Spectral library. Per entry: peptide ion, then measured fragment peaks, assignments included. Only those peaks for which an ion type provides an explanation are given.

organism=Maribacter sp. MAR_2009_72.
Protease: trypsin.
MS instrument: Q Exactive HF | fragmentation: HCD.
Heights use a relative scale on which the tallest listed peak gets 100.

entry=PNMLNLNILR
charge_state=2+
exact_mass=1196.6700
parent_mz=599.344
86.097: 33 immonium L/I / 87.055: 2 immonium N / 104.053: 6 immonium M / 158.092: 2 y(1)-NH3 / 175.119: 19 y(1)
184.108: 14 a(2) / 195.076: 5 b(2)-NH3 / 200.139: 2 internal LN-CO / 212.103: 100 b(2) / 217.137: 2 internal ML-CO
218.095: 3 internal NM-CO / 228.134: 5 internal LN / 245.131: 1 internal ML / 246.091: 5 internal NM / 271.176: 3 y(2)-NH3
288.203: 9 y(2) / 315.148: 4 a(3) / 325.134: 2 b(3)-H2O / 326.116: 9 b(3)-NH3 / 341.220: 2 internal LNL
342.178: 2 internal NLN / 343.144: 36 b(3) / 359.176: 4 internal NML / 401.288: 6 y(3) / 428.233: 4 a(4)
439.202: 2 b(4)-NH3 / 455.261: 2 internal LNLN / 456.227: 4 b(4) / 498.303: 2 y(4)-NH3 / 515.330: 25 y(4)
553.242: 5 b(5)-NH3 / 570.272: 3 b(5) / 590.331: 3 parent-H2O++ / 590.831: 4 parent-NH3++ / 628.413: 24 y(5)
655.361: 1 a(6) / 666.325: 2 b(6)-NH3 / 683.356: 2 b(6) / 725.431: 6 y(6)-NH3 / 742.457: 75 y(6)
838.516: 2 y(7)-NH3 / 855.540: 52 y(7) / 986.581: 50 y(8) / 1083.600: 4 y(9)-NH3 / 1100.625: 33 y(9)
Probability: 99%

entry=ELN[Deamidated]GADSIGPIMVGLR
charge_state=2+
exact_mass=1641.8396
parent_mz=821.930
129.066: 3 internal GA / 143.118: 3 internal IG-CO / 145.060: 4 internal N[Deamidated]G-CO / 171.113: 3 internal IG / 173.056: 3 internal N[Deamidated]G
173.129: 3 internal SI-CO / 175.119: 14 y(1) / 183.112: 4 internal SI-H2O / 183.149: 18 internal PI-CO / 201.123: 5 internal SI
211.145: 11 internal PI / 215.139: 21 a(2) / 225.123: 8 b(2)-H2O / 229.117: 2 internal LN[Deamidated] / 243.134: 3 b(2)
244.092: 7 internal N[Deamidated]GA / 258.144: 3 internal SIG / 288.201: 2 y(2) / 340.147: 2 b(3)-H2O / 345.225: 14 y(3)
359.120: 18 internal N[Deamidated]GAD / 397.172: 17 b(4)-H2O / 444.294: 6 y(4) / 468.209: 9 b(5)-H2O / 575.336: 11 y(5)
583.233: 4 b(6)-H2O / 670.268: 7 b(7)-H2O / 688.277: 2 b(7) / 785.470: 29 y(7) / 813.405: 2 parent-NH3++
842.492: 100 y(8) / 955.577: 21 y(9) / 1042.608: 27 y(10) / 1157.637: 22 y(11) / 1228.669: 8 y(12)
1285.690: 6 y(13) / 1400.719: 13 y(14)
Probability: 99%

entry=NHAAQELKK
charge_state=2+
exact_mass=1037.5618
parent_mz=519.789
84.081: 30 immonium K-NH3 / 86.097: 11 immonium L/I / 101.107: 8 immonium K / 110.071: 16 immonium H / 129.102: 100 y(1)-H2O
130.086: 20 y(1)-NH3 / 147.113: 32 y(1) / 209.102: 7 internal HA / 224.114: 12 a(2) / 235.082: 54 b(2)-NH3
242.187: 11 internal LK / 252.109: 81 b(2) / 275.208: 20 y(2) / 305.135: 7 b(3)-H2O / 306.117: 9 b(3)-NH3
323.146: 22 b(3) / 388.292: 14 y(3) / 394.185: 11 b(4) / 462.768: 33 y(8)++ / 511.277: 51 parent-NH3++
522.245: 6 b(5) / 634.251: 10 b(6)-NH3 / 651.281: 22 b(6) / 716.429: 32 y(6) / 747.337: 7 b(7)-NH3
764.368: 14 b(7) / 787.466: 52 y(7)
Probability: 99%

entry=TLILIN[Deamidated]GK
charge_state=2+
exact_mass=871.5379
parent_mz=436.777
74.061: 4 a(1) / 84.081: 4 immonium K-NH3 / 86.097: 40 immonium L/I / 129.102: 8 y(1)-H2O / 147.113: 4 y(1)
186.123: 2 y(2)-H2O / 187.144: 100 a(2) / 199.181: 11 internal LI-CO / 204.135: 20 y(2) / 215.139: 32 b(2)
227.176: 13 internal LI / 286.139: 1 internal IN[Deamidated]G / 301.151: 2 y(3)-H2O / 302.134: 1 y(3)-NH3 / 310.213: 2 b(3)-H2O
319.161: 29 y(3) / 328.224: 3 b(3) / 340.259: 2 internal LIL / 414.236: 3 y(4)-H2O / 432.246: 18 y(4)
455.288: 3 internal ILIN[Deamidated] / 545.328: 17 y(5) / 658.413: 18 y(6)
Probability: 99%

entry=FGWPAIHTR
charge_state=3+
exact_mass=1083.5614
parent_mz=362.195
86.097: 81 immonium L/I / 110.072: 9 immonium H / 120.081: 100 immonium F / 141.102: 7 internal PA-CO / 158.092: 2 y(1)-NH3
159.092: 29 immonium W / 169.097: 12 internal PA / 175.119: 14 y(1) / 177.102: 5 a(2) / 187.086: 5 b(2)-H2O
207.116: 3 y(3)++ / 216.113: 11 internal GW-CO / 244.107: 8 internal GW / 276.166: 5 y(2) / 299.177: 2 y(5)++
322.190: 3 internal AIH / 338.698: 3 y(6)-H2O++ / 347.703: 37 y(6)++ / 413.226: 12 y(3) / 432.231: 5 y(7)-NH3++
526.309: 13 y(4) / 597.347: 14 y(5) / 694.400: 24 y(6)
Probability: 99%